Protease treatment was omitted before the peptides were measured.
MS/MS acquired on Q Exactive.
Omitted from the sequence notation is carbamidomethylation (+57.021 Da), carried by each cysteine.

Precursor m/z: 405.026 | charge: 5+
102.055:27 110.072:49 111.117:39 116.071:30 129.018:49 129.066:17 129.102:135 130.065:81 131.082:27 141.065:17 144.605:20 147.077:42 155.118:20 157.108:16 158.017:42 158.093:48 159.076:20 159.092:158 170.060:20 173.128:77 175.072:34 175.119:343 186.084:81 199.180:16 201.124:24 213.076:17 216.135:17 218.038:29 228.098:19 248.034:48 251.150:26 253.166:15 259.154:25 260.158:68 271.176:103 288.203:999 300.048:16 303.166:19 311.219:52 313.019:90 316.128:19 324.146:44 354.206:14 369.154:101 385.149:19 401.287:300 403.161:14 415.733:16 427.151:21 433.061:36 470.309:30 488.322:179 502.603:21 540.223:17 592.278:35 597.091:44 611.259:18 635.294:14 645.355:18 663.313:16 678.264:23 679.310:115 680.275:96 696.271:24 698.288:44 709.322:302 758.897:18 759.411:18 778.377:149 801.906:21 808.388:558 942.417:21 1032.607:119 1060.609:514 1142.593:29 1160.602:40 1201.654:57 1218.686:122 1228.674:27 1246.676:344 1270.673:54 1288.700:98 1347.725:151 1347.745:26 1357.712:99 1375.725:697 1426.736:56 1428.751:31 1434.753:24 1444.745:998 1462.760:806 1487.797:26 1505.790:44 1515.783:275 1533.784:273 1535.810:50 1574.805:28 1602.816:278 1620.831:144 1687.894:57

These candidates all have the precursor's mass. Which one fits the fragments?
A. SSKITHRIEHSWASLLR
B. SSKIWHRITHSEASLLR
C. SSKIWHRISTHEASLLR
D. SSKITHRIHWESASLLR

SSKITHRIHWESASLLR (D). Series b and y, matched ions: 12 for A, 12 for B, 11 for C and 16 for D.

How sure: very strong
Interpreted peaks:
* 175.119 = y1
* 288.203 = y2
* 144.605 = y2^2+
* 401.287 = y3
* 488.322 = y4
* 645.355 = y16^3+
* 175.072 = b2
* 303.166 = b3
* 259.154 = b5^2+
* 1060.609 = b9
* 354.206 = b9^3+
* 1246.676 = b10
* 1375.725 = b11
* 1462.760 = b12
* 1533.784 = b13
* 1620.831 = b14
* 157.108 = y1-H2O
* 158.093 = y1-NH3
* 271.176 = y2-NH3
* 470.309 = y4-H2O
* 1487.797 = y12-NH3
* 1228.674 = b10-H2O
* 1357.712 = b11-H2O
* 1444.745 = b12-H2O
* 1515.783 = b13-H2O
* 758.897 = b13-NH3^2+
* 1602.816 = b14-H2O
* 801.906 = b14-H2O^2+
* 147.077 = a2
* 1032.607 = a9
* 1218.686 = a10
* 1347.725 = a11
* 1434.753 = a12
* 1505.790 = a13
* 131.082 = int SA-CO
* 141.065 = int SA-H2O
* 159.076 = int SA
* 173.128 = int SL-CO
* 201.124 = int SL
* 216.135 = int SK
* 251.150 = int IH
* 316.128 = int WE
* 324.146 = int HW
* 385.149 = int WES-H2O
* 403.161 = int WES
* 540.223 = int HWES
* 102.055 = imm(E)
* 110.072 = imm(H)
* 159.092 = imm(W)